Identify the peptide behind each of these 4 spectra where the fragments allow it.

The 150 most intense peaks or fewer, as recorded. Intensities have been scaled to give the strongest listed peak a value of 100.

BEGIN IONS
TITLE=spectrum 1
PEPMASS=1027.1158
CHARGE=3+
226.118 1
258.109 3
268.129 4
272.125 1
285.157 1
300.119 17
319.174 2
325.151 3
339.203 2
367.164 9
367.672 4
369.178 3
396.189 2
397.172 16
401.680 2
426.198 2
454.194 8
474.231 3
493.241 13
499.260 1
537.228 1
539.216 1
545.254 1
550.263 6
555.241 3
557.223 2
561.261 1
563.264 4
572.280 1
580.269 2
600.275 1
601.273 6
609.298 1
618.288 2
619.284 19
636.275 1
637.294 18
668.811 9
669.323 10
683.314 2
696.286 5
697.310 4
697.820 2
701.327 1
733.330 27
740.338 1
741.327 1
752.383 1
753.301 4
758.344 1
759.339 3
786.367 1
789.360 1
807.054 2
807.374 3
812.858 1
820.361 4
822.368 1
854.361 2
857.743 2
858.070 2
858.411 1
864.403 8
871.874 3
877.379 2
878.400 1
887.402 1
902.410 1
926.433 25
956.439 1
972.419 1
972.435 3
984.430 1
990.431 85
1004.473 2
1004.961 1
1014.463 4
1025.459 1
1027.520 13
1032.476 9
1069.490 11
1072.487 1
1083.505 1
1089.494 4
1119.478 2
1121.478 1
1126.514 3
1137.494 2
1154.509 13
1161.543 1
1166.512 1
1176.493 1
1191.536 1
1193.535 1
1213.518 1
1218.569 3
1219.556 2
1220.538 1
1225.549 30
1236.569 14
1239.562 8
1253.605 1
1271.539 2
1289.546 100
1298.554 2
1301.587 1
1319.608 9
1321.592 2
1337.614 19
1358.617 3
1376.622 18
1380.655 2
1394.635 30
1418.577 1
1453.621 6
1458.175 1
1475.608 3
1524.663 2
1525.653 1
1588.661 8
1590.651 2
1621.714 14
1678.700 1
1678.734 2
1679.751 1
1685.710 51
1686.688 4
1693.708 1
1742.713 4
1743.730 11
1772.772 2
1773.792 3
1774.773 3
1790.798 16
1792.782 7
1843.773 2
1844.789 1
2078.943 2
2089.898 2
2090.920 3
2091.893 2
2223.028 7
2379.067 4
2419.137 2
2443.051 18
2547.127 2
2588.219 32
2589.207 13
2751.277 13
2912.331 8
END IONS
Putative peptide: GP(ox)PGPAGSP(ox)GPQGFTGPP(ox)GEP(ox)GEP(ox)GSP(ox)GPM(ox)GSR 0.50 / GPP(ox)GPAGSPGP(ox)QGFTGPP(ox)GEP(ox)GEP(ox)GSP(ox)GPM(ox)GSR 0.20
The peaks do not settle the modification site.
Labelled peaks for the first candidate: 319.174 [y3] | 563.264 [y5] | 733.330 [y7] | 367.164 [y7 2+] | 820.361 [y8] | 877.379 [y9] | 990.431 [y10] | 1119.478 [y11] | 1176.493 [y12] | 1289.546 [y13] | 1418.577 [y14] | 1475.608 [y15] | 1588.661 [y16] | 1685.710 [y17] | 1742.713 [y18] | 871.874 [y18 2+] | 1843.773 [y19] | 2443.051 [y25] | 268.129 [b3] | 325.151 [b4] | 493.241 [b6] | 550.263 [b7] | 637.294 [b8] | 1032.476 [b12] | 1089.494 [b13] | 1236.569 [b14] | 1337.614 [b15] | 1394.635 [b16] | 1790.798 [b20] | 2089.898 [b23] | 499.260 [y5-CH4SO] | 545.254 [y5-H2O] | 401.680 [y8-H2O 2+] | 926.433 [y10-CH4SO] | 972.419 [y10-H2O] | 1225.549 [y13-CH4SO] | 1271.539 [y13-H2O] | 636.275 [y13-H2O 2+] | 1524.663 [y16-CH4SO] | 1621.714 [y17-CH4SO] | 1678.734 [y18-CH4SO] | 1213.518 [y25-NH3 2+] | 619.284 [b8-H2O] | 789.360 [b10-H2O] | 1014.463 [b12-H2O] | 1319.608 [b15-H2O] | 1376.622 [b16-H2O] | 1772.772 [b20-H2O] | 1773.792 [b20-NH3] | 609.298 [a8] | 226.118 [internal PQ] | 258.109 [internal GSP(ox)] | 300.119 [internal P(ox)GE] | 369.178 [internal TGPP(ox)] | 396.189 [internal P(ox)GPQ] | 397.172 [internal PP(ox)GE] | 426.198 [internal PAGSP(ox)] | 557.223 [internal P(ox)GEP(ox)GS] | 600.275 [internal P(ox)GPQGF] | 1679.751 [y18-CH4SO isotope] | 1844.789 [y19 isotope]

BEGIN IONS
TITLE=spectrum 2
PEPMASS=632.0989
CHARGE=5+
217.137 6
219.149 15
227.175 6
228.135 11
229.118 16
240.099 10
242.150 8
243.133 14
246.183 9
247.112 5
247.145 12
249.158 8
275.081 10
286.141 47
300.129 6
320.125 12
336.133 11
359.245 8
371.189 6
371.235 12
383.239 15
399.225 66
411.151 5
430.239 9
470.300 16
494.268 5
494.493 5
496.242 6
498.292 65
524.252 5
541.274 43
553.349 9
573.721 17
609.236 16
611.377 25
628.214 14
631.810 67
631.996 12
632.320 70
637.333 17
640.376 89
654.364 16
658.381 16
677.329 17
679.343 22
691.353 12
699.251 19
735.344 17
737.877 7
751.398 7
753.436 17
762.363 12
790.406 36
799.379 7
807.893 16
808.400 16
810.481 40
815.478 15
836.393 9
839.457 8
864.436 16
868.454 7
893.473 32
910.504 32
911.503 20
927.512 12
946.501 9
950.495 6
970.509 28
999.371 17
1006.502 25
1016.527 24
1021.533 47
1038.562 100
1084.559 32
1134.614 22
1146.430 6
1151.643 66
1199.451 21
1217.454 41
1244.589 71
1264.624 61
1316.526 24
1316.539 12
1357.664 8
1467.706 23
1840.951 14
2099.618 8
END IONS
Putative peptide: DTHNC(cam)AQDGFAVLLEQLC(cam)NC(cam)GISGLHVK 0.75
Labelled peaks: 246.183 [y2] | 383.239 [y3] | 553.349 [y5] | 640.376 [y6] | 810.481 [y8] | 970.509 [y9] | 1084.559 [y10] | 1244.589 [y11] | 1357.664 [y12] | 679.343 [y12 2+] | 807.893 [y14 2+] | 864.436 [y15 2+] | 1840.951 [y16] | 628.214 [b5] | 699.251 [b6] | 999.371 [b9] | 1146.430 [b10] | 573.721 [b10 2+] | 1217.454 [b11] | 609.236 [b11 2+] | 1316.526 [b12] | 1467.706 [y13-H2O] | 799.379 [y14-NH3 2+] | 336.133 [b3-H2O] | 1199.451 [b11-H2O] | 320.125 [internal DGF] | 808.400 [y14 2+ isotope]

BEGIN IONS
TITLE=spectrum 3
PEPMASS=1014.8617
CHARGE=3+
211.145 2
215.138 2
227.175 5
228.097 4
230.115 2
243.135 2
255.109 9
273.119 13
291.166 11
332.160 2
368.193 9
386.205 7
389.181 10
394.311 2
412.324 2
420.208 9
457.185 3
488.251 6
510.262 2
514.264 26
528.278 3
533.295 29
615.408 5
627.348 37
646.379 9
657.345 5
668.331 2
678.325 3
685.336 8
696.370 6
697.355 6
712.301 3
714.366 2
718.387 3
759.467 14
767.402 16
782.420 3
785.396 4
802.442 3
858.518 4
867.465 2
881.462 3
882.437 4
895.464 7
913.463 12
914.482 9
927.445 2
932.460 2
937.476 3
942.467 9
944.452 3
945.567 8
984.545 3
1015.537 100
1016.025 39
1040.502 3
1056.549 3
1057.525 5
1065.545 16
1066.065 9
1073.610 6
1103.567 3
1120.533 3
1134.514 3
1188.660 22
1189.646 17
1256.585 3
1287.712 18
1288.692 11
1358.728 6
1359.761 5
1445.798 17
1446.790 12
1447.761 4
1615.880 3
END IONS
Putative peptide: (cam)-NTLQLSAQPGSLC(cam)GLSAVDQSVLILESGK 0.75
Labelled peaks: 291.166 [y3] | 420.208 [y4] | 533.295 [y5] | 646.379 [y6] | 759.467 [y7] | 858.518 [y8] | 945.567 [y9] | 1073.610 [y10] | 1188.660 [y11] | 1287.712 [y12] | 1358.728 [y13] | 1445.798 [y14] | 1615.880 [y16] | 1065.545 [y21 2+] | 273.119 [b2] | 386.205 [b3] | 514.264 [b4] | 627.348 [b5] | 714.366 [b6] | 913.463 [b8] | 1056.549 [y21-H2O 2+] | 255.109 [b2-H2O] | 368.193 [b3-H2O] | 696.370 [b6-H2O] | 697.355 [b6-NH3] | 767.402 [b7-H2O] | 895.464 [b8-H2O] | 215.138 [internal TL] | 227.175 [internal LI] | 243.135 [internal LE] | 1446.790 [y14 isotope]

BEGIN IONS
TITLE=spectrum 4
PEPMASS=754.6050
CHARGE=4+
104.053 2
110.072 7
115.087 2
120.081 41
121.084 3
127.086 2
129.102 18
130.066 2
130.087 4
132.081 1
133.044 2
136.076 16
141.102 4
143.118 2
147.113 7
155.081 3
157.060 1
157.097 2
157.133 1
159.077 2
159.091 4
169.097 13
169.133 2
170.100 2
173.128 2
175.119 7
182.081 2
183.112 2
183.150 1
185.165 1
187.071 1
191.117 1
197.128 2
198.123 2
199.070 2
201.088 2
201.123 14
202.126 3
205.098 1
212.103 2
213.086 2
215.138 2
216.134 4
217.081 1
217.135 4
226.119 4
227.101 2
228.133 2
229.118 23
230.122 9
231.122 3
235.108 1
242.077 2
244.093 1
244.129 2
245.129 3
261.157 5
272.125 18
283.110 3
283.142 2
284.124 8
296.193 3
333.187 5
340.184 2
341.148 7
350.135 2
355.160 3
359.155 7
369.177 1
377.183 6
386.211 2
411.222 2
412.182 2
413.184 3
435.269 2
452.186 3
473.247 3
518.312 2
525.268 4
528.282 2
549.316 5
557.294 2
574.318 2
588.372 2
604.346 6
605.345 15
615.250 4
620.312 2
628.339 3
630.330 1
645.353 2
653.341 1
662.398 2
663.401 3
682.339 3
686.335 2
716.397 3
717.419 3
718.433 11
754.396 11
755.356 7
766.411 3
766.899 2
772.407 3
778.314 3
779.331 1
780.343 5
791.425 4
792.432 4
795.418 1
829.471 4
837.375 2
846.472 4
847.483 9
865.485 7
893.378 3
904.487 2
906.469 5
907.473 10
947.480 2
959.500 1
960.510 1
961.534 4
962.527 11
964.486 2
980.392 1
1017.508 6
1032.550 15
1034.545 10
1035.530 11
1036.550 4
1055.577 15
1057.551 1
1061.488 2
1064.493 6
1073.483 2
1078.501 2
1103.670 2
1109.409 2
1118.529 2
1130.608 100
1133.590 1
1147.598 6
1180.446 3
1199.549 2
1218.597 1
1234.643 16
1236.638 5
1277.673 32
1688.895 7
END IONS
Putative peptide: DAQHYYN(deam)SEAFGVDFSKPEIAAAEINK 0.90
Order taken from the database: D1-A2, Q3-H4, N7-E9, G12-V13, D14-K17, P18-E19, A23-I25
Labelled peaks: 147.113 [y1] | 261.157 [y2] | 574.318 [y5] | 645.353 [y6] | 716.397 [y7] | 829.471 [y8] | 1055.577 [y10] | 528.282 [y10 2+] | 766.899 [y14 2+] | 1688.895 [y16] | 187.071 [b2] | 452.186 [b4] | 615.250 [b5] | 778.314 [b6] | 1109.409 [b9] | 1180.446 [b10] | 129.102 [y1-H2O] | 130.087 [y1-NH3] | 244.129 [y2-NH3] | 557.294 [y5-NH3] | 628.339 [y6-NH3] | 159.077 [a2] | 110.072 [imm H] | 120.081 [imm F] | 136.076 [imm Y] | 121.084 [imm F isotope]

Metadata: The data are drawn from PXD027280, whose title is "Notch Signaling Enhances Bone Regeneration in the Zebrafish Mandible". The biological material was derived from Danio rerio. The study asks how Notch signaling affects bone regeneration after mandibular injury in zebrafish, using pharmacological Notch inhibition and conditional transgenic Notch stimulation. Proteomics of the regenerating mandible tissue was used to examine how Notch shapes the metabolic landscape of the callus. Cleaved with trypsin. What were the spectra measured on? Q Exactive HF. Charge deconvolution was applied to those fragments whose charge was readable.